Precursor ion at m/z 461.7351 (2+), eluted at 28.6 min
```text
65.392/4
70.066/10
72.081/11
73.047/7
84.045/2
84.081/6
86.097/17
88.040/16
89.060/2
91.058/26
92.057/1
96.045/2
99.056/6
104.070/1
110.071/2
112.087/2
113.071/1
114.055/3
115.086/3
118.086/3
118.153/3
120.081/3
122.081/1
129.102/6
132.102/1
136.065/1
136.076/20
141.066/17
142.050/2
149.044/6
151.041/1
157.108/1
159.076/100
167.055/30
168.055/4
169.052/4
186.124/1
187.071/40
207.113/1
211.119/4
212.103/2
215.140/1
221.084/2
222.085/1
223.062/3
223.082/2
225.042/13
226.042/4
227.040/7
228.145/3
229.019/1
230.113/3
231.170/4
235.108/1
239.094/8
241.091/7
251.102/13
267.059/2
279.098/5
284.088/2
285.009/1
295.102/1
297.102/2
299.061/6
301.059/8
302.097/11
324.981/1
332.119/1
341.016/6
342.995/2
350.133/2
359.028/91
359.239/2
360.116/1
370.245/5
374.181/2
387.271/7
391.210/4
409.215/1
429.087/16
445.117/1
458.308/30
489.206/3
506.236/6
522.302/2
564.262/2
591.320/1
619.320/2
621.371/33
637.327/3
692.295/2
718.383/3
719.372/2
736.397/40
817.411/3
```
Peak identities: 72.081: imm. V, 86.097: imm. L/I, 88.040: a1, 112.087: imm. R-NH3, 118.086: y1, 136.076: imm. Y, 159.076: a2, 187.071: b2, 207.113: internal-YA-CO, 228.145: internal-AR, 231.170: y2, 235.108: internal-YA, 251.102: internal-DY-CO, 279.098: internal-DY, 284.088: b3-H2O, 302.097: b3, 350.133: internal-ADY, 370.245: y3-NH3, 387.271: y3, 391.210: internal-YAR, 458.308: y4, 506.236: internal-DYAR, 621.371: y5, 692.295: b6, 718.383: y6-H2O, 719.372: y6-NH3, 736.397: y6
Ranked matches:
#1 DADYARLV, 99%
Modifications: none; Error: +0.1 ppm; Explained intensity: 50%; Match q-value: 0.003; From protein: DNA-directed RNA polymerase III subunit RPC1 (POLR3A, O14802); Taxon: Homo sapiens; Measured neutral mass: 921.456 Da

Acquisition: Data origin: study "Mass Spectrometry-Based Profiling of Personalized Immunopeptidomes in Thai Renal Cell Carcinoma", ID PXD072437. In terms of species, the sample is from Homo sapiens. Tissue pulverised and lysed; HLA class I complexes immunopurified with W6/32 antibody on Protein G; peptides eluted in 10% acetic acid; offline RP-HPLC into 11 pooled fractions; nano LC-MS/MS on Q Exactive, label-free. Sample details: material: kidney tumour tissue; clinical group: renal cell carcinoma; extract: HLA class I immunopeptides (W6/32 immunoprecipitation); fraction: 2. Data were acquired on peptides that had not been treated with a protease. The measurements were made on Q Exactive HF.